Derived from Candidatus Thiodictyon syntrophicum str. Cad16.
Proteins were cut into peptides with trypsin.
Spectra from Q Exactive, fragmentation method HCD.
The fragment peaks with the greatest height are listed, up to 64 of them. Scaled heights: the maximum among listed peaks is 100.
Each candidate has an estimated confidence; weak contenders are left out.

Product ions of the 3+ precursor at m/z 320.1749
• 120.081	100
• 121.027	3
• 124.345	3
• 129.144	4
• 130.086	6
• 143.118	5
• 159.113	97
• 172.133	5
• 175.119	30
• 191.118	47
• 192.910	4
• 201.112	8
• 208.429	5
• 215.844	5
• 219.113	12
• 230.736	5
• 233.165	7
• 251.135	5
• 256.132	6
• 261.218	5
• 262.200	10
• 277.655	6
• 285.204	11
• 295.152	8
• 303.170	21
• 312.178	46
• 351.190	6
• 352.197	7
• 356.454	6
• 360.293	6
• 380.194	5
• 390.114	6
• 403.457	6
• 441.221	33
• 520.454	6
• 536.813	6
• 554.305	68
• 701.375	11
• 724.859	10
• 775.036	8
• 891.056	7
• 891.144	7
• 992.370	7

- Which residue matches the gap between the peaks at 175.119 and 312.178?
  The gap is 137.059, which matches histidine (H), residue mass 137.059.

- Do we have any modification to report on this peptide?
  Modifications to report: none.

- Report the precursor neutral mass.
  957.503 Da, from (m/z − 1.00728) × 3.

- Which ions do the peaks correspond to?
  y(1) at 175.12 | y(2) at 312.18 | y(3) at 441.22 | y(4) at 554.31 | y(4)^2 at 277.66 | y(5) at 701.38 | y(5)^2 at 351.19 | y(2)-NH3 at 295.15 | a(2) at 159.11 | internal AF-CO at 191.12 | internal AF at 219.11 | internal LEH at 380.19 | immonium F at 120.08

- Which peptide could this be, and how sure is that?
  SVAFLEHR (high)

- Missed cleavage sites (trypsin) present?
  No missed cleavages.